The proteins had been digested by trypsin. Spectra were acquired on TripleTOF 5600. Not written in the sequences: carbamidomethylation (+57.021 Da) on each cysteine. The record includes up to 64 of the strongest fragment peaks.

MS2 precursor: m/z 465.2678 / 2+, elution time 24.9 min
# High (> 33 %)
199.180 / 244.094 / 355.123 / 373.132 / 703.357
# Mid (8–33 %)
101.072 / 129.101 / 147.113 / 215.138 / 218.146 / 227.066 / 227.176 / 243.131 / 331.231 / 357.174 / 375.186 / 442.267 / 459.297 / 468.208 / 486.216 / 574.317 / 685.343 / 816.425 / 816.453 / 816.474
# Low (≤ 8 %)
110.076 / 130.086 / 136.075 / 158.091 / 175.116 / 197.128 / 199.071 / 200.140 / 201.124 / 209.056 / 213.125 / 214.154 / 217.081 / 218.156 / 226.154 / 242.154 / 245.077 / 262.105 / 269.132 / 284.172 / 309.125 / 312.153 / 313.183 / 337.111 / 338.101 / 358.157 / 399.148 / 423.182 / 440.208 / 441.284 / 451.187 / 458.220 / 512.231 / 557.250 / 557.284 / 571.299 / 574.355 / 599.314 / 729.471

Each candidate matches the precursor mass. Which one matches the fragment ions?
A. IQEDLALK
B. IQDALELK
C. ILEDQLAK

C (ILEDQLAK).

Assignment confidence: confident, 99%
Interpreted peaks:
- 101.072: imm(Q)
- 129.101: y1-H2O
- 130.086: y1-NH3
- 147.113: y1
- 199.180: a2
- 200.140: y2-H2O
- 201.124: y2-NH3
- 217.081: ED-CO internal
- 218.146: y2
- 227.066: ED-H2O internal
- 227.176: b2
- 244.094: DQ internal
- 245.077: ED internal
- 331.231: y3
- 441.284: y4-H2O
- 442.267: y4-NH3
- 459.297: y4
- 557.284: y5-NH3
- 574.317: y5
- 599.314: b5
- 685.343: y6-H2O
- 703.357: y6
- 816.453: y7